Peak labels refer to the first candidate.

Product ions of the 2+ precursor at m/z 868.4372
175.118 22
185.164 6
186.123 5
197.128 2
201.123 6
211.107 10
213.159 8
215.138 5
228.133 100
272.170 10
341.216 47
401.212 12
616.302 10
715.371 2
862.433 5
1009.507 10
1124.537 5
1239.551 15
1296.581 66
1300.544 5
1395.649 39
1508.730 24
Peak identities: 175.118 = y1; 185.164 = int IV-CO; 201.123 = int VT; 211.107 = b2-NH3; 213.159 = int IV; 228.133 = b2; 341.216 = b3; 401.212 = y3; 616.302 = y5; 715.371 = y6; 862.433 = y7; 1009.507 = y8; 1124.537 = y9; 1239.551 = y10; 1296.581 = y11; 1395.649 = y12; 1508.730 = y13
Candidate: VQIVGDDFFVTNPER 0.50; VQLVGDDFFVTNPER 0.50
I/L variants: identical fragment masses.

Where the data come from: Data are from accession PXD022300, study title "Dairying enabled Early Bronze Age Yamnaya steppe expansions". Ancient dental calculus from individuals of the western Eurasian steppe, from the Eneolithic to the Late Bronze Age, was analysed by shotgun palaeoproteomics. The aim was to detect dietary milk proteins and their animal source, and to test whether dairying began at the start of the Early Bronze Age. Each run is one individual's calculus extract. Sample details: organism: Homo sapiens; material: dental calculus (ancient). Proteins were cut into peptides with trypsin. For these measurements the instrument was Q Exactive HF.